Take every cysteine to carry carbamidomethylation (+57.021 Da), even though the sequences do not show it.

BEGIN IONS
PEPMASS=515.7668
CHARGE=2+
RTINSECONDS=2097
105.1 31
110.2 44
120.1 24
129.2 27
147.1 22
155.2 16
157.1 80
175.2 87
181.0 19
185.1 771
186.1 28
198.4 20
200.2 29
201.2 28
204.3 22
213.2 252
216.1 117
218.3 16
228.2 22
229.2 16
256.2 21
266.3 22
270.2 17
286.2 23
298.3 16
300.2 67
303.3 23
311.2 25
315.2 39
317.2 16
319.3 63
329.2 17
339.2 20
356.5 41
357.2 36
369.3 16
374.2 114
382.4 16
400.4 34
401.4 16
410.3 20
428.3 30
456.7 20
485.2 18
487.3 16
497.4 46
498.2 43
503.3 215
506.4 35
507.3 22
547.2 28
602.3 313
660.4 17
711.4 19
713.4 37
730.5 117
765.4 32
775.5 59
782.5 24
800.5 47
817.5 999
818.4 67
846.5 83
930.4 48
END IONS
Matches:
1. AIADINNSGR [99%]
Modified residues: none
Chemical formula: C41H71N15O16
Calculated monoisotopic mass: 1029.5203 Da
Mass error: -1.2 ppm
Intensity explained: 27%
Backbone bonds with an ion: 5 of 9
Observed mass: 1029.519 Da
Residues whose order the peaks leave open: A1-I2, D4-I5, S8-G9
Peak labels: 175.2 [y1]; 319.3 [y3]; 547.2 [y5]; 775.5 [y7]; 846.5 [y8]; 185.1 [b2]; 256.2 [b3]; 782.5 [b8-NH3]; 228.2 [a3]; 157.1 [y1-H2O or a2]

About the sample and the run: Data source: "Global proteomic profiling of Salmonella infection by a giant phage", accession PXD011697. Recorded for this sample: organism: Salmonella enterica serovar Typhimurium; material: cells; medium: M9CA medium with glucose. The sample was digested using trypsin. Analysis was carried out on Orbitrap Fusion Lumos. Fragments were measured at unit resolution, so match them within 0.5 m/z.